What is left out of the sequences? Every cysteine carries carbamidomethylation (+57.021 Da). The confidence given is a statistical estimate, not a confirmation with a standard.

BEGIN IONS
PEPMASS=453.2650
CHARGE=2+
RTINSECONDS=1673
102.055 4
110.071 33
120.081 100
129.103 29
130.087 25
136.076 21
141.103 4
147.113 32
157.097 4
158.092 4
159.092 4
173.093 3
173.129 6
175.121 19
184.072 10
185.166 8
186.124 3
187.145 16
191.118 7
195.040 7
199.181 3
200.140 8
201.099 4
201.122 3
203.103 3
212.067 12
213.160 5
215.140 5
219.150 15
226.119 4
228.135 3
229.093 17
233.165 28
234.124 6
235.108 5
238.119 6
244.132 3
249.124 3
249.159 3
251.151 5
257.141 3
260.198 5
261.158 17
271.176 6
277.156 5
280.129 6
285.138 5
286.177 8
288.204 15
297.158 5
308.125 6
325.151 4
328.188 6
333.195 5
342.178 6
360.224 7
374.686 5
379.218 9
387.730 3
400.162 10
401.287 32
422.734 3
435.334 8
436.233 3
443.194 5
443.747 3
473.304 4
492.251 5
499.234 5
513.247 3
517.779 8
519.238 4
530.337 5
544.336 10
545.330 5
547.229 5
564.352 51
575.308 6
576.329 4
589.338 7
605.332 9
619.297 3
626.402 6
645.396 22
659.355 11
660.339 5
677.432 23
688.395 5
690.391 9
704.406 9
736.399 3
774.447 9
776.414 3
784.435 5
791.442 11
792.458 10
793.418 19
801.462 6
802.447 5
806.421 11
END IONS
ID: NNLYLLR 0.50; NNLYILR 0.50
Leucine and isoleucine cannot be told apart here.
Matched peaks (top candidate): 136.076 = Imm-Y | 158.092 = y1-NH3+ | 175.121 = y1+ | 201.099 = a2+ | 212.067 = b2-NH3+ | 229.093 = b2+ | 271.176 = y2-NH3+ | 288.204 = y2+ | 325.151 = b3-NH3+ | 342.178 = b3+ | 387.730 = y6-NH3++ | 401.287 = y3+ | 564.352 = y4+ | 677.432 = y5+ | 774.447 = y6-NH3+

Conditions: Experimental condition: organism: Plasmodium falciparum; strain: NF54; extract: streptavidin pull-down of biotinylated proteins; method: nanoLC-MS/MS Orbitrap Exploris 480 DDA positive mode. The peptides result from digestion with trypsin. Fragmented using HCD.